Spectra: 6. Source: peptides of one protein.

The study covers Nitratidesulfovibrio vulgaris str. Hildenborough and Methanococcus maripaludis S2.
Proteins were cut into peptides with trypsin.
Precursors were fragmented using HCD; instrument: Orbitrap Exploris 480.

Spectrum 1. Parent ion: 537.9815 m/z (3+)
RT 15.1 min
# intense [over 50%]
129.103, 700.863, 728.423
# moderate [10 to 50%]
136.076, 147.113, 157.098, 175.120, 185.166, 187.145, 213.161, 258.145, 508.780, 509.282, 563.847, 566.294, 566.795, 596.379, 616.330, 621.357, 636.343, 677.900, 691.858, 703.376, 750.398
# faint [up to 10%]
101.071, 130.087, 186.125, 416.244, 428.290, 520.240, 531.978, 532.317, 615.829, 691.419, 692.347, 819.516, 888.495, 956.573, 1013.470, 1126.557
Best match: GVTIDVAHKKFPTAK
Reliability: 99%
Not ruled out: none close
Interpreted peaks:
- 129.103: a2+
- 130.087: y1-NH3+
- 147.113: y1+
- 157.098: b2+
- 258.145: b3+
- 531.978: parent-H2O+++
- 532.317: parent-H2O+++ 13C
- 563.847: y10++
- 621.357: y11++
- 677.900: y12++
- 691.419: y6+
- 728.423: y13++
- 819.516: y7+
- 956.573: y8+

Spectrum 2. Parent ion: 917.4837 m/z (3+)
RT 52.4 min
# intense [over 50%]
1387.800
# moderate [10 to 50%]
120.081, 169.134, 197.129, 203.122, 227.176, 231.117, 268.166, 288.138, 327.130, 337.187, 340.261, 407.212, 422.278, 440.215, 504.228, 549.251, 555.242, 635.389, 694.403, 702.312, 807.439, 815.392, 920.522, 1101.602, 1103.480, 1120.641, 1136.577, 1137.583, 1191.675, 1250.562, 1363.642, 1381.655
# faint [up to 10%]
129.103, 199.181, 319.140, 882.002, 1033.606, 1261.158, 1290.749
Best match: MVGFNPDNIDFIPVASLLGDNVFKK
Reliability: 99%
Not ruled out: none close
Interpreted peaks:
- 120.081: F immonium
- 129.103: y1-H2O+
- 169.134: internal PV-CO
- 197.129: internal PV
- 199.181: internal LL-CO
- 203.122: a2+
- 227.176: internal LL
- 231.117: b2+
- 268.166: internal PVA
- 288.138: b3+
- 319.140: internal GFN
- 327.130: internal NPD
- 422.278: y3+
- 440.215: internal PDNI
- 549.251: b5+
- 555.242: internal PDNID
- 635.389: y5+
- 694.403: y13++
- 702.312: internal PDNIDF
- 807.439: y7+
- 882.002: y16++
- 920.522: y8+
- 1033.606: y9+
- 1101.602: y20++
- 1103.480: b10+
- 1120.641: y10+
- 1191.675: y11+
- 1250.562: b11+
- 1290.749: y12+
- 1363.642: b12+
- 1387.800: y13+

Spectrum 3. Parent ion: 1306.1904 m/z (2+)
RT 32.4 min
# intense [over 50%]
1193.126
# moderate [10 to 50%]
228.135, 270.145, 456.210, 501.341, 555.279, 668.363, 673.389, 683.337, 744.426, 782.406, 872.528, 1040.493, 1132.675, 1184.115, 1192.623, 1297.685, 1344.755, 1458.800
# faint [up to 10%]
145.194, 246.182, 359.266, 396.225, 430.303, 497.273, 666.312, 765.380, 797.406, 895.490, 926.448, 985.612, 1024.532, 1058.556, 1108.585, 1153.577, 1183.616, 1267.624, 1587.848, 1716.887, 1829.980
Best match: LNPATGEVLEENPDFLKAGDAAIVK
Reliability: 99%
Not ruled out: none close
Interpreted peaks:
- 228.135: b2+
- 246.182: y2+
- 270.145: internal PAT
- 359.266: y3+
- 396.225: b4+
- 430.303: y4+
- 456.210: internal PATGE
- 497.273: b5+
- 501.341: y5+
- 555.279: internal PATGEV
- 666.312: b7-NH3+
- 673.389: y7+
- 683.337: b7+
- 744.426: y8+
- 765.380: b8-NH3+
- 782.406: b8+
- 872.528: y9+
- 895.490: b9+
- 985.612: y10+
- 1024.532: b10+
- 1108.585: y21++
- 1132.675: y11+
- 1153.577: b11+
- 1184.115: y23-NH3++
- 1192.623: y23++
- 1193.126: y23++ 13C
- 1267.624: b12+
- 1297.685: parent-NH3++
- 1344.755: y13+
- 1458.800: y14+
- 1587.848: y15+
- 1716.887: y16+
- 1829.980: y17+

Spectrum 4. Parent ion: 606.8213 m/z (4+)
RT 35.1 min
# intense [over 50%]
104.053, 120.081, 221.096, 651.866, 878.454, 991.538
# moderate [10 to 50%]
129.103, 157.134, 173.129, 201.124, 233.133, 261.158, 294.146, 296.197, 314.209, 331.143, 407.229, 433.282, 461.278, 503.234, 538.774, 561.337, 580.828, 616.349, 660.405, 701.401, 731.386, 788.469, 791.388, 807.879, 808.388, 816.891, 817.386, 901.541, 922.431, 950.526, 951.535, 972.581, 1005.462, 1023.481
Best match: FAIRDMGMTVAAGMAIQVTAKNK
Reliability: 99%
Not ruled out: none close
Interpreted peaks:
- 104.053: M immonium
- 120.081: F immonium
- 129.103: y1-H2O+
- 173.129: internal TV-CO
- 201.124: internal TV
- 261.158: y2+
- 331.143: internal AAGM
- 503.234: b9-H2O++
- 561.337: y5+
- 580.828: y11++
- 616.349: y12++
- 651.866: y13++
- 660.405: y6+
- 701.401: y14++
- 788.469: y7+
- 791.388: b7+
- 901.541: y8+
- 922.431: b8+
- 972.581: y9+
- 1005.462: b9-H2O+
- 1023.481: b9+

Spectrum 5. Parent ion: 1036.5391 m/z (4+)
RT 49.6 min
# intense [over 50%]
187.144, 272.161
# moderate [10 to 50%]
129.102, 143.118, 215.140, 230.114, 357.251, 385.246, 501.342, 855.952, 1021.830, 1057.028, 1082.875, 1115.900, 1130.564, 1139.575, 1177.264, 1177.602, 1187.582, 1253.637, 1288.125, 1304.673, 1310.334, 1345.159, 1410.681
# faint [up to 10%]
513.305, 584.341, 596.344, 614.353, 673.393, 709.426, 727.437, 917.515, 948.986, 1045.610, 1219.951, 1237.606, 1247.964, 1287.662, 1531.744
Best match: TLGITQLAVAINKMDTVNFSEADYNEMKKMLGDQLLK
Reliability: 99%
Not ruled out: none close
Interpreted peaks:
- 129.102: y1-H2O+
- 187.144: y3++
- 215.140: b2+
- 230.114: internal TQ
- 272.161: b3+
- 357.251: a4+
- 385.246: b4+
- 501.342: y4+
- 596.344: b6-H2O+
- 614.353: b6+
- 673.393: y6+
- 709.426: b7-H2O+
- 727.437: b7+
- 855.952: y14++
- 917.515: y8+
- 948.986: y16++
- 1045.610: y9+
- 1057.028: y18++
- 1082.875: y28+++
- 1115.900: y29+++
- 1130.564: y19++
- 1139.575: y30+++
- 1177.264: y31+++
- 1177.602: y31+++ 13C
- 1187.582: y20++
- 1219.951: y32+++
- 1253.637: y33+++
- 1310.334: y35+++
- 1345.159: y23++
- 1410.681: y24++
- 1531.744: y26++

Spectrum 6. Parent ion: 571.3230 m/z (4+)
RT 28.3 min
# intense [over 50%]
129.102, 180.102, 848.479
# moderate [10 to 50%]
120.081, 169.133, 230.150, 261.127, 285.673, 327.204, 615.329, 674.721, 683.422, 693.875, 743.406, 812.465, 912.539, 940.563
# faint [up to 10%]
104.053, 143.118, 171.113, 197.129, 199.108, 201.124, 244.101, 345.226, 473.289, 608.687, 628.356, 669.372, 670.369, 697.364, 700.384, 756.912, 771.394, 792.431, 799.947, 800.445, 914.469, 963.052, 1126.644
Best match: LM[+15.9949]PTKPLVMESVKEIPQLGR
Reliability: 99%
Not ruled out: none close
Interpreted peaks:
- 104.053: M immonium
- 143.118: internal LG-CO
- 171.113: internal LG
- 197.129: b2-CH4SO+
- 199.108: internal PT
- 230.150: internal TK
- 261.127: b2+
- 285.673: y5++
- 327.204: internal PTK
- 345.226: y3+
- 473.289: y4+
- 608.687: y16+++
- 628.356: y11++
- 674.721: y18+++
- 683.422: y6+
- 693.875: y12++
- 743.406: y13++
- 799.947: y14++
- 800.445: y14++ 13C
- 812.465: y7+
- 848.479: y15++
- 940.563: y8+
- 963.052: y17++

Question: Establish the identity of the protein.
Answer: Elongation factor 1-alpha (tuf, Q6LXI1, Methanococcus maripaludis).

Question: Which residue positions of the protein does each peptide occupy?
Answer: GVTIDVAHKKFPTAK (70-84), TLGITQLAVAINKMDTVNFSEADYNEMKKMLGDQLLK (138-174), MVGFNPDNIDFIPVASLLGDNVFKK (175-199), LNPATGEVLEENPDFLKAGDAAIVK (361-385), LMPTKPLVMESVKEIPQLGR (386-405), FAIRDMGMTVAAGMAIQVTAKNK (406-428).

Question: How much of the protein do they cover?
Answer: They cover 145 of 428 residues (34%).